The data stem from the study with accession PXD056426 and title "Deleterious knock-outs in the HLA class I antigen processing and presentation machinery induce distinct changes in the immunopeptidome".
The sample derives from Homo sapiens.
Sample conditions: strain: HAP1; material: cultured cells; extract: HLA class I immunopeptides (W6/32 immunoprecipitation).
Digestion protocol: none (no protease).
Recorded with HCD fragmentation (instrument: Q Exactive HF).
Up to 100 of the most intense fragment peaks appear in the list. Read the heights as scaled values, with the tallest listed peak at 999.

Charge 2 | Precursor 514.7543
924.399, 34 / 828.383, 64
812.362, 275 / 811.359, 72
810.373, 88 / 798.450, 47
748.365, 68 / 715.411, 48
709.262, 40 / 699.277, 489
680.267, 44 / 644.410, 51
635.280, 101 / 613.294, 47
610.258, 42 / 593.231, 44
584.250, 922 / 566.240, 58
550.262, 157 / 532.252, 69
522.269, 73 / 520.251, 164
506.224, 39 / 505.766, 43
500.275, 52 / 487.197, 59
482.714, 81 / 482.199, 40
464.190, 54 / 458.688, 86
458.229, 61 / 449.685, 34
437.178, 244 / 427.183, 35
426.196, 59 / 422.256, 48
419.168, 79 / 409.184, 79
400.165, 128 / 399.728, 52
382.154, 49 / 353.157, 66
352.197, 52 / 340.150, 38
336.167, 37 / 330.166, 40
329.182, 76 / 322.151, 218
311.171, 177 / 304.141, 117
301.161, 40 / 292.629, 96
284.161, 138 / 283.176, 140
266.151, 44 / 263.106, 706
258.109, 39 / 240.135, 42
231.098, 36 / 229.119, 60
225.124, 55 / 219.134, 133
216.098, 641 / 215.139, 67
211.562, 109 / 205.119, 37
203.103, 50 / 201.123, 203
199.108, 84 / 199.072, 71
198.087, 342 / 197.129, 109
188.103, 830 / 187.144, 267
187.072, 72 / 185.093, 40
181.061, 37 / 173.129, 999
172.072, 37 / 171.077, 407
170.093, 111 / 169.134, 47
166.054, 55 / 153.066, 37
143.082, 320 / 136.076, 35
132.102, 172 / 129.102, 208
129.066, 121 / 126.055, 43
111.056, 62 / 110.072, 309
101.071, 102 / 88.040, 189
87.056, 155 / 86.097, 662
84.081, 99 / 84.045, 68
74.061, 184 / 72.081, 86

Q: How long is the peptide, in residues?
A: 9 residues.

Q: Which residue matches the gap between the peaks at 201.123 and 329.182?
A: gap=128.059; residue=glutamine (Q); residue mass=128.059

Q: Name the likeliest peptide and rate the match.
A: SIQSHQESL
Estimated probability: 0.95
Runners-up: none in contention

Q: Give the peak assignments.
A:
84.045,immonium E-H2O
86.097,immonium L/I
101.071,immonium Q
110.072,immonium H
132.102,y1
173.129,a2
201.123,b2
219.134,y2
311.171,b3-H2O
329.182,b3
330.166,y3-H2O
353.157,int(QSH)
458.229,y4-H2O
482.199,int(SHQE)
613.294,y5
810.373,b7
811.359,y7-NH3
828.383,y7

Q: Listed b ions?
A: b2, b3 and b7.